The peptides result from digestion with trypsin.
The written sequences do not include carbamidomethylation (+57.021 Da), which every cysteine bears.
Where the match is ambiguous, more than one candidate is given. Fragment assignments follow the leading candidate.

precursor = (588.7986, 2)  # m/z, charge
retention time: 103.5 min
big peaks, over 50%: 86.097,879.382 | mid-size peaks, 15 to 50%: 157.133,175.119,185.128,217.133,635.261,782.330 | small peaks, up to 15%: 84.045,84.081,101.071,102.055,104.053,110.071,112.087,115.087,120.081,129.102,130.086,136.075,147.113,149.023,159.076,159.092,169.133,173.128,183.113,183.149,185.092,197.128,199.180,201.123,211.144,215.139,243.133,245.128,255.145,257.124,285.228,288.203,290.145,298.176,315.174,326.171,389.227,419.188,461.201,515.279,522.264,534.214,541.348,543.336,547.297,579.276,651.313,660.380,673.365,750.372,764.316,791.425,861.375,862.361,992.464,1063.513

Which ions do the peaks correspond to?
175.119 = y1; 290.145 = y2; 419.188 = y3; 534.214 = y4; 635.261 = y5; 782.330 = y6; 879.382 = y7; 992.464 = y8; 1063.513 = y9; 185.128 = b2; 764.316 = y6-H2O; 861.375 = y7-H2O; 862.361 = y7-NH3; 157.133 = a2; 183.149 = LP-CO internal; 211.144 = LP internal; 217.133 = PF-CO internal; 245.128 = PF internal; 461.201 = PFTD internal; 84.045 = E-H2O immonium; 86.097 = L/I immonium; 102.055 = E immonium; 112.087 = R-NH3 immonium; 120.081 = F immonium

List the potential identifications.
LALPFTDEDR - 99%